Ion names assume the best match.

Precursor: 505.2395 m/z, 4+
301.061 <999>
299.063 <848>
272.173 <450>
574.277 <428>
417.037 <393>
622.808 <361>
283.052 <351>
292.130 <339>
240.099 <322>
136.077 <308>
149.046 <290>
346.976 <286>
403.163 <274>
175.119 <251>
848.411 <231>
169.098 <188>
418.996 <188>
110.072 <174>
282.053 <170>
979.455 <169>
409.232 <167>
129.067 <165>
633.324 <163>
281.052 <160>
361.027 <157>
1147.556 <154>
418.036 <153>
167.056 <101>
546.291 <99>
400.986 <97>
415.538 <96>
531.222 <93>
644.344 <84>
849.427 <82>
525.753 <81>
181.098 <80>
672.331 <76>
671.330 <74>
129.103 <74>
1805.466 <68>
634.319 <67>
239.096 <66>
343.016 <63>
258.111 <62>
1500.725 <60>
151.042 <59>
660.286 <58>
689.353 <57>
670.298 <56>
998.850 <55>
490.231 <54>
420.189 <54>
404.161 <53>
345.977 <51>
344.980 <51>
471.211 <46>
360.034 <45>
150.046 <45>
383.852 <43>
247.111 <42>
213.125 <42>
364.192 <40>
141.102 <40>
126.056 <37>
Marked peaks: 175.119 = y1 +R, 272.173 = y2 +P, 409.232 = y3 +H, 546.291 = y4 +H, 633.324 = y5 +S, 848.411 = y7 +SQ, 979.455 = y8 +M, 490.231 = y8++, 525.753 = y9++ +A, 1147.556 = y10 +P, 574.277 = y10++, 622.808 = y11++ +P, 415.538 = y11+++, 671.330 = y12++ +P, 420.189 = b3 +QQY, 240.099 = b2-NH3, 403.163 = b3-NH3, 531.222 = b4-H2O, 110.072 = immonium H, 136.077 = immonium Y
Likeliest peptide: QQYQ[Deamidated]QPPPAMSQSHHPR 30% / Q[Deamidated]QYQQPPPAMSQSHHPR 25% / QQYQQ[Deamidated]PPPAMSQSHHPR 20% / QQ[Deamidated]YQQPPPAMSQSHHPR 20%
Localization is not certain.
Protein match: Mitogen-activated protein kinase kinase kinase 13 (MAP3K13, O43283) | Measured neutral mass: 2016.929 Da

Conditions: Sample origin: Homo sapiens. Peptide fragmentation: HCD.